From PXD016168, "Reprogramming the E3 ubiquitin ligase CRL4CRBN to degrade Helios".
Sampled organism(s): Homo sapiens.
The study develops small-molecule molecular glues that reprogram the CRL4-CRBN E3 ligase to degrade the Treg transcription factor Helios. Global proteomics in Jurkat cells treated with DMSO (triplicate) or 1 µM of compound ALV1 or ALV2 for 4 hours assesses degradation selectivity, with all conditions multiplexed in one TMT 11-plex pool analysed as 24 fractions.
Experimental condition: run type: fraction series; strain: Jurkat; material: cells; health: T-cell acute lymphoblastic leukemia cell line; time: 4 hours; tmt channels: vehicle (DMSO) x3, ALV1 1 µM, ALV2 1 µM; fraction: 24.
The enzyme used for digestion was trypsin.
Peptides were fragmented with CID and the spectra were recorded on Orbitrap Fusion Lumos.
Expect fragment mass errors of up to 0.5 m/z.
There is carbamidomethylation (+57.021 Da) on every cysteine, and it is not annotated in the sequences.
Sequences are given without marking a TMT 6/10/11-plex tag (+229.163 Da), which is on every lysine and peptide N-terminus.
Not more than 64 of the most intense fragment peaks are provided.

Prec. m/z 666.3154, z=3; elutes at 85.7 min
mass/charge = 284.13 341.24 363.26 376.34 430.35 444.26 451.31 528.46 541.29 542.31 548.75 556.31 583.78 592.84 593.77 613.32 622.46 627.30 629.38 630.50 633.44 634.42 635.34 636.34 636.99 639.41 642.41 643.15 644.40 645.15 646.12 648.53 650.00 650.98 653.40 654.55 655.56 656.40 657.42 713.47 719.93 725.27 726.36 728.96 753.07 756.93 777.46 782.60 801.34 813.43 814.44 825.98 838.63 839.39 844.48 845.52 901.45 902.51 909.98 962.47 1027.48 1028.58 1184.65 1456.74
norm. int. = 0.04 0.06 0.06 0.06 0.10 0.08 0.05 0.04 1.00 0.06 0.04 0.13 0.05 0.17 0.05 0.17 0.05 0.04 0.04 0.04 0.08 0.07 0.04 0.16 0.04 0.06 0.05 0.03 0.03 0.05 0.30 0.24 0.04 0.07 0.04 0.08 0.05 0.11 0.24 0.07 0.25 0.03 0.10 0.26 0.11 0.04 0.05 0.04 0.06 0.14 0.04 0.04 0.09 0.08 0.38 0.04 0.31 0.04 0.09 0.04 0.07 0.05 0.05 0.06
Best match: SLPEGMGPGESGQPPPAC 99%
PTMs: only the fixed ones
Monoisotopic mass: 1995.9233 Da
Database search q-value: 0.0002
Taxon: Homo sapiens
Stretches of unproven order: S1-L2, P3-E4, P8-G9, G12-Q13, P16-A17
Explained peaks: 541.29 (y5), 844.48 (b6), 901.45 (b7), 728.96 (b13 2+), 719.93 (b13-H2O 2+), 592.84 (b10 2+), 636.34 (b11 2+), 813.43 (y8), 656.40 (b4), 430.35 (b2), 726.36 (y7), 909.98 (b17 2+), 444.26 (y4), 713.47 (b5), 1456.74 (b13), 542.31 (y5 13C), 777.46 (b14 2+), 1184.65 (b10), 845.52 (b6 13C), 627.30 (b11-H2O 2+), 814.44 (y8 13C), 528.46 (b9 2+), 902.51 (b7 13C), 825.98 (b15 2+)